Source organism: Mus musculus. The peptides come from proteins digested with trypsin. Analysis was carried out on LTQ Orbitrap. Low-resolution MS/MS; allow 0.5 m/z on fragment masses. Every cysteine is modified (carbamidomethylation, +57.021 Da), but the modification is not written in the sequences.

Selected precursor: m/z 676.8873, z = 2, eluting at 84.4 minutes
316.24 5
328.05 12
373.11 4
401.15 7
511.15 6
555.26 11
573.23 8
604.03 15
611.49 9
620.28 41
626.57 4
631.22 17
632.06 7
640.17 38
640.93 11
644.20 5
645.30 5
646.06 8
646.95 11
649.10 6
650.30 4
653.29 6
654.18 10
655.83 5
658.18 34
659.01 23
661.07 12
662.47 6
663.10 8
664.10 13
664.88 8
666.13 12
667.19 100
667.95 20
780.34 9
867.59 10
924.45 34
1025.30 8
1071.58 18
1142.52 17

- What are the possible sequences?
  1) IPAFGSIPIEFR(+6.02) - 0.99

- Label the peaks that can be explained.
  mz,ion
328.05,y(2)+
667.19,y(5)+
780.34,y(6)+
867.59,y(7)+
924.45,y(8)+
1071.58,y(9)+
1142.52,y(10)+
620.28,y(11)++
573.23,b(6)+
1025.30,b(10)+
611.49,y(11)-H2O++
555.26,b(6)-H2O+
401.15,a(4)+

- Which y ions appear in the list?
  y2, y5, y6, y7, y8, y9, y10 and y11.

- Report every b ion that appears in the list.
  b6 and b10.

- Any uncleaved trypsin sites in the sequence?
  The peptide contains none.

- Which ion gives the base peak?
  m/z 667.19 is due to y(5)+, that is, the last 5 residues (PIEFR), charge 1+.